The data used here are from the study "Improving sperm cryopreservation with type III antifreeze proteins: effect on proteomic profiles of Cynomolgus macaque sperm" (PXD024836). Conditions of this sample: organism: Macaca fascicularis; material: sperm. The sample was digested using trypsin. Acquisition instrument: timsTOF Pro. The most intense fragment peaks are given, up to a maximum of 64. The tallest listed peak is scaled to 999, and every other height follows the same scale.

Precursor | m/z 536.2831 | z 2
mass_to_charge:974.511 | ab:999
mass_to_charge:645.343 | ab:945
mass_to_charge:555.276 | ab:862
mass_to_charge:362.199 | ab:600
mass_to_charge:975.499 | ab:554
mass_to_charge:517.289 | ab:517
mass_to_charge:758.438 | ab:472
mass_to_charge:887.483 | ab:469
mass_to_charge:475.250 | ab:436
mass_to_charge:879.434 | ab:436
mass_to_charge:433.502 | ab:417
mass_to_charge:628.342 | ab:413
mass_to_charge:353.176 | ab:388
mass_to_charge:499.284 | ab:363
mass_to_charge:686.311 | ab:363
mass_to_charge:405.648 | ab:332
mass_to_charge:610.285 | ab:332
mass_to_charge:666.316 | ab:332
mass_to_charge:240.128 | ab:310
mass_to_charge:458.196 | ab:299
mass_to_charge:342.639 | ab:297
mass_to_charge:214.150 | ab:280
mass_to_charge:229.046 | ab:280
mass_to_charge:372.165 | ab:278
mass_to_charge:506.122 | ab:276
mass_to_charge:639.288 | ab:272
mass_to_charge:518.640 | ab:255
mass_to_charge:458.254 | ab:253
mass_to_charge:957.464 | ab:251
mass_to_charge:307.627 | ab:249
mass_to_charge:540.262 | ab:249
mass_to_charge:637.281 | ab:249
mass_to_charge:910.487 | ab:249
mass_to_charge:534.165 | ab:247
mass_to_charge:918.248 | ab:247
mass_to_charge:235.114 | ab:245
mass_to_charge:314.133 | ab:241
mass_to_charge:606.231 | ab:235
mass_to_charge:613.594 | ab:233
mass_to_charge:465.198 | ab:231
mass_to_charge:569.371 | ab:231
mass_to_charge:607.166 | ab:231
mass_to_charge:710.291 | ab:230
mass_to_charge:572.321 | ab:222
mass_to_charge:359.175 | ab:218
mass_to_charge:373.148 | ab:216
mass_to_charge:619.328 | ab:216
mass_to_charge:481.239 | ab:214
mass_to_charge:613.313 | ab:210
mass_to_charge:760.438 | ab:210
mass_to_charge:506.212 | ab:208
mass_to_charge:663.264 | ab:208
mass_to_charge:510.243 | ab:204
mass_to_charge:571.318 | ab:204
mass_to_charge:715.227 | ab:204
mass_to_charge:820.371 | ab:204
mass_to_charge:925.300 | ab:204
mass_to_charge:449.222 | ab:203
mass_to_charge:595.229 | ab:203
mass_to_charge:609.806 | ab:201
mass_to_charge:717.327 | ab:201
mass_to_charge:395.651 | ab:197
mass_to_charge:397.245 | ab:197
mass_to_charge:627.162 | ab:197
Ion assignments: 974.51: y8; 555.28: b5; 517.29: y4; 758.44: y6; 887.48: y7; 499.28: y4-H2O; 666.32: b6-H2O; 314.13: b3
Assignment: PSELQEQLK
Match confidence: good
Chemical formula: C46H78N12O17 | Precursor mass error: -8.5 ppm | Share of listed intensity explained: 21% | Bond coverage: 4 of 8 | Measured neutral mass: 1070.552 Da | Peptide ends: one end was not made by the enzyme | Order not fixed by the main ion series: L4-Q5, E6-K9